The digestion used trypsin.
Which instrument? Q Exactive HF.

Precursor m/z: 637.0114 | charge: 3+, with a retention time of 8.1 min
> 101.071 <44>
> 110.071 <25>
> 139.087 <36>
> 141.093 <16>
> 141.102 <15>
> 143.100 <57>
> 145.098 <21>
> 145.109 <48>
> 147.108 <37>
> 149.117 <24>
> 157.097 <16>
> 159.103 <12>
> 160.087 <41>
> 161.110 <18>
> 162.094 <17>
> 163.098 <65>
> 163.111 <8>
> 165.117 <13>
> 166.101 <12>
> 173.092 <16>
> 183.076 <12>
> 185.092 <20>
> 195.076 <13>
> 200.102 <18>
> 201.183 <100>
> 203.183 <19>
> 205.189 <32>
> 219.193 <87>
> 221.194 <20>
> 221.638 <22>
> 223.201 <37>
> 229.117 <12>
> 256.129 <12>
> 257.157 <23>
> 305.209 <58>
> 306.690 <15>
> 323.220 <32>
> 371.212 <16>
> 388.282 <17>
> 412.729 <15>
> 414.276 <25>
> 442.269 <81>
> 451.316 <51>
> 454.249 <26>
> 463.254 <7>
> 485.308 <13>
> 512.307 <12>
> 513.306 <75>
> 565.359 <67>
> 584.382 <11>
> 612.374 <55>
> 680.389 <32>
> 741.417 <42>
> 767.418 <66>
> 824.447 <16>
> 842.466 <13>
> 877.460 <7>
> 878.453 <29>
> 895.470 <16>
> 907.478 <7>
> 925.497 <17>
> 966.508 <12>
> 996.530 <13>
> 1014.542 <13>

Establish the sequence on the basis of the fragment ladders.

Precursor record: m/z 637.0114 | charge 3+ | neutral mass 1908.012 Da.

From a start of water plus a proton (19.018), the y ions read from the C-terminal end:
y1 451.316: +432.298 = K(+304.21)
y2 565.359: +114.043 = N
y3 680.389: +115.030 = D
y4 767.418: +87.029 = S
y5 895.470: +128.052 = Q
y6 966.508: +71.038 = A
Final y -> MH+: 942.51 = a gap, left open

b series, read from the N-terminus, beginning at a proton (1.007):
b1 442.269: +441.262 = H with the terminal +304.21
b2 513.306: +71.037 = A
b3 612.374: +99.068 = V
b4 741.417: +129.043 = E
b5 842.466: +101.049 = T
b7 1014.542: +172.076 = maybe A + T; order not shown

The complement of y 966.508 lies 101.05 from b 842.466: T

Result: (itraq8)-HAVETTAQSDNK(itraq8), 1908.016 Da (calculated).

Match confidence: very high
Explained peaks: 101.071 -> imm. Q, 110.071 -> imm. H, 145.098 -> int TA-CO, 173.092 -> int TA, 200.102 -> int AQ, 221.638 -> b_1++, 229.117 -> int VE, 257.157 -> b_2++, 305.209 -> tag ion, 306.690 -> b_3++, 371.212 -> b_4++, 412.729 -> b_5-H2O++, 414.276 -> a_1, 442.269 -> b_1, 451.316 -> y_1, 463.254 -> b_6-H2O++, 485.308 -> a_2, 513.306 -> b_2, 565.359 -> y_2, 584.382 -> a_3, 612.374 -> b_3, 680.389 -> y_3, 741.417 -> b_4, 767.418 -> y_4, 824.447 -> b_5-H2O, 842.466 -> b_5, 877.460 -> y_5-H2O, 878.453 -> y_5-NH3, 895.470 -> y_5, 925.497 -> b_6-H2O, 966.508 -> y_6, 996.530 -> b_7-H2O, 1014.542 -> b_7